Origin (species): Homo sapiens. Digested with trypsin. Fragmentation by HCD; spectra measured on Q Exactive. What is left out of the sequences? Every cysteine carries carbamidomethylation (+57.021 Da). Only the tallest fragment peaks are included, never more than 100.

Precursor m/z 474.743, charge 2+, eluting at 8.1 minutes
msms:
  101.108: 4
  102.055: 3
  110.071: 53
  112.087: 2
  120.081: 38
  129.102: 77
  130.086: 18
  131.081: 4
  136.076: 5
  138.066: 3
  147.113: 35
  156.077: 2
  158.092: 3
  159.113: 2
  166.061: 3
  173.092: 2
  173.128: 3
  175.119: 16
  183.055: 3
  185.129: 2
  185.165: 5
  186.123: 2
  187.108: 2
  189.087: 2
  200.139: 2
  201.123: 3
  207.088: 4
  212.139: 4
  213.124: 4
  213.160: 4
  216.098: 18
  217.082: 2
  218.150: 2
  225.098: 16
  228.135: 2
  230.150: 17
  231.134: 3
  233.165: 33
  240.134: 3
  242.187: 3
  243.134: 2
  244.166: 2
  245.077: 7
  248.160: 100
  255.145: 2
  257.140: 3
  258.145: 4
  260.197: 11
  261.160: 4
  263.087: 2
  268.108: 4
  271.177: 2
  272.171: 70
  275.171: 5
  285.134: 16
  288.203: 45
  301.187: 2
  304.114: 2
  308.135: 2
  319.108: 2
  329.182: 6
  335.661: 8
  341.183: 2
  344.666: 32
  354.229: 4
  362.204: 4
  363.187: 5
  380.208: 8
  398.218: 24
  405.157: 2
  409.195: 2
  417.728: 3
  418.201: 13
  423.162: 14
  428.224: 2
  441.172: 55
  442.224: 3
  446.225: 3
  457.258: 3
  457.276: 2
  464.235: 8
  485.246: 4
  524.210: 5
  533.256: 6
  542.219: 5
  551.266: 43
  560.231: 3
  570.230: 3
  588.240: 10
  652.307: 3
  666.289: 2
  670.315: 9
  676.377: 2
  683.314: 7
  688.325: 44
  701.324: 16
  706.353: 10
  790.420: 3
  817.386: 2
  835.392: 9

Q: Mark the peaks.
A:
147.113	y1
248.160	y2
363.187	y3
464.235	y4
551.266	y5
688.325	y6
344.666	y6++
835.392	y7
418.201	y7++
261.160	b2
398.218	b3
485.246	b4
701.324	b6
129.102	y1-H2O
130.086	y1-NH3
230.150	y2-H2O
231.134	y2-NH3
446.225	y4-H2O
533.256	y5-H2O
670.315	y6-H2O
335.661	y6-H2O++
817.386	y7-H2O
409.195	y7-H2O++
380.208	b3-H2O
683.314	b6-H2O
233.165	a2
457.258	a4
189.087	int. ST
207.088	int. HS-H2O
217.082	int. TD
225.098	int. HS
257.140	int. FH-CO
285.134	int. FH
304.114	int. STD
441.172	int. HSTD
101.108	imm(K)
110.071	imm(H)
120.081	imm(F)

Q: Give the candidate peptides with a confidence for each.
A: {"LFHSTDTK": 0.99}

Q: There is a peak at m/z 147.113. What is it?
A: The peak at m/z 147.113 is y1: the last residue (K), charge 1+.

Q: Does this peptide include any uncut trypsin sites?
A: None.

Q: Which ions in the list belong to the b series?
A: b2, b3, b4 and b6.